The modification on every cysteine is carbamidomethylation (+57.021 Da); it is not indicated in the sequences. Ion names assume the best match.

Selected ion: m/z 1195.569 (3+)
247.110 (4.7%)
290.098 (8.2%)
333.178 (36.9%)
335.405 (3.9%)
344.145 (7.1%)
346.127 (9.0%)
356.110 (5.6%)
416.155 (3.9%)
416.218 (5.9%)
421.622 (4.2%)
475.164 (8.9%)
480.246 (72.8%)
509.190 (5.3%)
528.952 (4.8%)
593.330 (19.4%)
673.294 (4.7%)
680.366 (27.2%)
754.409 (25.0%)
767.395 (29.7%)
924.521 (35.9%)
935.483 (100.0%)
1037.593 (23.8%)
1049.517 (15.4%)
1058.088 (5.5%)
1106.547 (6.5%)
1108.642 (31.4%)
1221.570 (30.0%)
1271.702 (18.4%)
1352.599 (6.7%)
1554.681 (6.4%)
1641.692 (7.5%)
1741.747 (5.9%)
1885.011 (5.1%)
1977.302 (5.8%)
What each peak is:
int(SSD)	290.098
y3	333.178
int(DEV)	344.145
int(TED)	346.127
b4	416.218
int(TEDE)	475.164
y4	480.246
int(YTED)	509.190
y5	593.330
y6	680.366
b8	754.409
y7	767.395
b10	924.521
y9	935.483
b11	1037.593
y10	1049.517
y11	1106.547
b12	1108.642
y12	1221.570
b13	1271.702
y13	1352.599
y15	1554.681
y16	1641.692
Call: KASEGPLAGILAYTEDEVVSSDMN(+0.98)GNPASSIFDAK
Match confidence: 98%
Explained intensity: 91%; Bonds covered: 18 of 34; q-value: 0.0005; Observed mass: 3583.685 Da; Residues the ladder does not order: K1-E4, G5-A8, G9-I10, T14-V19, S21-D22, P27-A28, D33-K35

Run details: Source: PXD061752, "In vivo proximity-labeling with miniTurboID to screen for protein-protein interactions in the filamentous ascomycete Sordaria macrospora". Source organism: Sordaria macrospora. Mycelium grown 3 days in BMM, biotin pulse; lysis, Strep-Tactin affinity capture of biotinylated proteins, SDS-PAGE, in-gel trypsin digestion, C18 StageTips; nanoLC C18 on Q Exactive HF, data-dependent top10 HCD; MaxQuant LFQ. Sample details: material: mycelium, biotin affinity-enriched proteins; medium: Biomalt maize medium. Enzyme used for proteolysis: trypsin. The instrument in this experiment was Q Exactive HF. Note that fragments of known charge are reported as if singly charged.